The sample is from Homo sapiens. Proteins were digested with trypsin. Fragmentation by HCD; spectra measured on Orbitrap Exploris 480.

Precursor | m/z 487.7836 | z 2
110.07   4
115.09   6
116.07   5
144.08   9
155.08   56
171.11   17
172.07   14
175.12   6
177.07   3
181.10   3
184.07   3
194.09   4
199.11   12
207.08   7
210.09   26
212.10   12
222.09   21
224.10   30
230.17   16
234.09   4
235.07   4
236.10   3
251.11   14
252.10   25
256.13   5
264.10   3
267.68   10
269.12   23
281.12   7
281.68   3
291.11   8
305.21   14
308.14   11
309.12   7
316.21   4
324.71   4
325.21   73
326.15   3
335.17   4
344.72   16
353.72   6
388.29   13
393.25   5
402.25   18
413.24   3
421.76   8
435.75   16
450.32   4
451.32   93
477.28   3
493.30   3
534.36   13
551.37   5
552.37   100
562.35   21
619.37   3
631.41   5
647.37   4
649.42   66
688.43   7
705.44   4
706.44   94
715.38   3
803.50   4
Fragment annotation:
* 451.32 = y1
* 552.37 = y2
* 649.42 = y3
* 706.44 = y4
* 353.72 = y4(2+)
* 803.50 = y5
* 402.25 = y5(2+)
* 172.07 = b2
* 269.12 = b3
* 326.15 = b4
* 534.36 = y2-H2O
* 631.41 = y3-H2O
* 688.43 = y4-H2O
* 344.72 = y4-H2O(2+)
* 393.25 = y5-H2O(2+)
* 421.76 = y6-H2O(2+)
* 251.11 = b3-H2O
* 252.10 = b3-NH3
* 308.14 = b4-H2O
* 309.12 = b4-NH3
* 144.08 = a2
* 155.08 = internal GP
* 171.11 = internal PT-CO
* 181.10 = internal PT-H2O
* 199.11 = internal PT
* 212.10 = internal GPG
* 256.13 = internal GPT
* 305.21 = tag ion
Peptide: NGPGPTK[+304.2071]
P(correct): 98%
Other possibilities: nothing close
Modifications: a TMTpro tag on K7
Elemental formula: C36[13C]7H72N10[15N]2O13
Calculated mass: 973.5517 Da
Matched intensity: 66%
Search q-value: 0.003
Neutral mass: 973.553 Da
Residues whose order the peaks leave open: N1-G2